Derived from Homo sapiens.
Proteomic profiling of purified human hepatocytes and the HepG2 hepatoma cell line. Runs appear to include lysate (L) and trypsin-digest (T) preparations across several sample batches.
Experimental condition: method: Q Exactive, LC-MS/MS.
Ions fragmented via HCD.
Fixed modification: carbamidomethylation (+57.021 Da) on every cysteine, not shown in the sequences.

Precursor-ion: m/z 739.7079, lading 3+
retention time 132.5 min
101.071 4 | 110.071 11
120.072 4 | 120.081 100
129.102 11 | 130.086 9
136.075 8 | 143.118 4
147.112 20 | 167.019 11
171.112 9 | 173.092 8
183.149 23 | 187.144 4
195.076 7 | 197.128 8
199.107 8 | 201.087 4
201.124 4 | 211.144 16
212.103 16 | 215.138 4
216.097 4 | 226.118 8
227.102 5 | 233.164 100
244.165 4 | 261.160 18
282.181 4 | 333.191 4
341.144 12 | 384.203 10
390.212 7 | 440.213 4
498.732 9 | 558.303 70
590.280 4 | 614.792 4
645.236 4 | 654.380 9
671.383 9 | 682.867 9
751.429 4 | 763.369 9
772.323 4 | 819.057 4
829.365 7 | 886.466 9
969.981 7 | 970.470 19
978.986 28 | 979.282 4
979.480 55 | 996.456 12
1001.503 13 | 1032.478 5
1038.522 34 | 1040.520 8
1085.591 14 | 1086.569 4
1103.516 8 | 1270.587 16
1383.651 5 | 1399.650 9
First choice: FITAQNHGYALDNTLPAGWK, probability 99%
PTMs: none
Theoretical neutral mass: 2216.1015 Da
Organism: Homo sapiens
Order not shown by the fragments: F1-I2, T3-Y9, N13-T14, P16-A17
Annotated peaks:
m/z 101.071: imm Q
m/z 110.071: imm H
m/z 120.081: imm F
m/z 129.102: y_1-H2O
m/z 130.086: y_1-NH3
m/z 136.075: imm Y
m/z 147.112: y_1
m/z 173.092: internal-TA
m/z 183.149: internal-LP-CO
m/z 187.144: internal-IT-CO
m/z 197.128: internal-IT-H2O
m/z 211.144: internal-LP
m/z 215.138: internal-IT
m/z 216.097: internal-NT
m/z 226.118: internal-PAG
m/z 233.164: a_2
m/z 261.160: b_2
m/z 282.181: internal-LPA
m/z 333.191: y_2
m/z 390.212: y_3
m/z 558.303: y_5
m/z 671.383: y_6
m/z 763.369: y_14-NH3++
m/z 886.466: y_8
m/z 969.981: y_18-H2O++
m/z 970.470: y_18-NH3++
m/z 978.986: y_18++
m/z 979.480: y_18++ isotope
m/z 1001.503: y_9
m/z 1032.478: b_9
m/z 1103.516: b_10